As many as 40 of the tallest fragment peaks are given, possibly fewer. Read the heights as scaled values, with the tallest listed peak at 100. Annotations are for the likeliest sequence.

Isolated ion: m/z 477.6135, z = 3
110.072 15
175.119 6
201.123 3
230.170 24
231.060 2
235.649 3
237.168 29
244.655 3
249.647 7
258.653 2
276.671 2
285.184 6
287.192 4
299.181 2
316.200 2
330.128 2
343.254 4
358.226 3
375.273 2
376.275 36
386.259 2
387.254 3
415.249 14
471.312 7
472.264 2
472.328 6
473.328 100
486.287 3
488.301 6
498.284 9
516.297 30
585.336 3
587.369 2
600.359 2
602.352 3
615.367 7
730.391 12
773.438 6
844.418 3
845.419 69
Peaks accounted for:
376.275	y1 +K(tmt)
473.328	y2 +P
237.168	y2 2+
287.192	b1 +(tmt)-G
415.249	b2 +Q
516.297	b3 +T
615.367	b4 +V
730.391	b5 +D
845.419	b6 +D
498.284	b3-H2O
387.254	a2
488.301	a3
587.369	a4
201.123	TV internal
231.060	DD internal
330.128	VDD internal
230.170	intact tag
Top hit: (tmt)-GQTVDDIPK(tmt) (confidence 0.99)
Backbone bonds with an ion: 8 of 8
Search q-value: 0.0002
Protein match: Coiled-coil domain-containing protein 25 (CCDC25, A0A8V0Y040)
Location: 137-145
Protein's organism: Gallus gallus
Neutral mass: 1429.819 Da

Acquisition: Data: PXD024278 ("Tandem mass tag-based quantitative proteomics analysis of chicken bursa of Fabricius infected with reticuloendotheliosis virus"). Organism(s): Gallus gallus. Recorded for this sample: strain: specific-pathogen-free chicken; material: bursa of Fabricius; fraction: 5. The digesting enzyme was trypsin. How were the spectra acquired? On Q Exactive Plus, using HCD.